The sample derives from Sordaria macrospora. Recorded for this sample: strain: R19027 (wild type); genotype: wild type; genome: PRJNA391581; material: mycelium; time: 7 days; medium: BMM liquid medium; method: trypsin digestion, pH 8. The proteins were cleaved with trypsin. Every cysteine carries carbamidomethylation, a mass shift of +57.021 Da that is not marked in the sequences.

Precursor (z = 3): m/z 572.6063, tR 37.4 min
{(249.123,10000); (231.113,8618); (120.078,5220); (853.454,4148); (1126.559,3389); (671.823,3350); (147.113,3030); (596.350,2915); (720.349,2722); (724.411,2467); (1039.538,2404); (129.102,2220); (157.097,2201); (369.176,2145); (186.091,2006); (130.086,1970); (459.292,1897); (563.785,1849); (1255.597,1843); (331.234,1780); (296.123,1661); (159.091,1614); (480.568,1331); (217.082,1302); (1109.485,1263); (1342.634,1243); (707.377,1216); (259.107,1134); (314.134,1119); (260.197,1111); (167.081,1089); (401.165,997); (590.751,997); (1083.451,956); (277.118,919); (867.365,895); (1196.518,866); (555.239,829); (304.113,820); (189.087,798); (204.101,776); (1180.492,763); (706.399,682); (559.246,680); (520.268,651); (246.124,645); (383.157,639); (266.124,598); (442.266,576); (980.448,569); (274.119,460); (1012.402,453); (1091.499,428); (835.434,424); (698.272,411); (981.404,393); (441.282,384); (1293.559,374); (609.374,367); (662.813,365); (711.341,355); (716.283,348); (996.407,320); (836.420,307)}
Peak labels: 147.11 -> y1, 260.20 -> y2, 331.23 -> y3, 459.29 -> y4, 596.35 -> y5, 724.41 -> y6, 853.45 -> y7, 1039.54 -> y8, 520.27 -> y8(2+), 1126.56 -> y9, 563.79 -> y9(2+), 1255.60 -> y10, 1342.63 -> y11, 671.82 -> y11(2+), 720.35 -> y12(2+), 480.57 -> y12(3+), 277.12 -> b2, 129.10 -> y1-18, 130.09 -> y1-17, 441.28 -> y4-18, 442.27 -> y4-17, 707.38 -> y6-17, 835.43 -> y7-18, 836.42 -> y7-17, 662.81 -> y11-18(2+), 711.34 -> y12-18(2+), 259.11 -> b2-18, 249.12 -> a2, 189.09 -> internal SE-28, 217.08 -> internal SE, 246.12 -> internal SW-28, 266.12 -> internal QH, 274.12 -> internal SW, 296.12 -> internal PSE-18, 304.11 -> internal SES, 314.13 -> internal PSE, 401.17 -> internal PSES, 716.28 -> internal PSESWE, 159.09 -> immonium W
Proposed peptide: EFPSESWEQHQALK
Certainty: 0.99
Alternatives: none found
PTMs: none; Chemical formula: C77H110N20O25; Theoretical neutral mass: 1714.7951 Da; Share of listed intensity explained: 66%; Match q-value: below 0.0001; Neutral mass: 1714.797 Da